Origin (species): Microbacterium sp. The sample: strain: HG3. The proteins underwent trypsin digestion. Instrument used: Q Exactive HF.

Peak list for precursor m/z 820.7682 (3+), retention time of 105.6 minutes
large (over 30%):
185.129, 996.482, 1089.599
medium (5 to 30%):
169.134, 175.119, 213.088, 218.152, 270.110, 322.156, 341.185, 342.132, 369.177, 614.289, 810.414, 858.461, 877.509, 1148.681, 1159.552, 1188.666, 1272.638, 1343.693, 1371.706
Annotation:
m/z 218.152: y2
m/z 877.509: y8
m/z 1089.599: y10
m/z 1188.666: y11
m/z 614.289: b5
m/z 810.414: b7
m/z 996.482: b8
m/z 1159.552: b9
m/z 1272.638: b10
m/z 1371.706: b11
m/z 185.129: int(IA)
m/z 213.088: int(PD)
m/z 270.110: int(PDG)
m/z 369.177: int(VPDG)
Proposed peptide: VRDDQPVWYLVPDGVVQYIAK
Estimated confidence: 0.90
Runners-up: none
Calculated mass: 2459.2849 Da
Error: -0.9 ppm
Matched intensity: 79%
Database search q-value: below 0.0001
Protein match: Probable nicotinate-nucleotide adenylyltransferase (nadD, A0A4Y4B385)
Residues: 173-193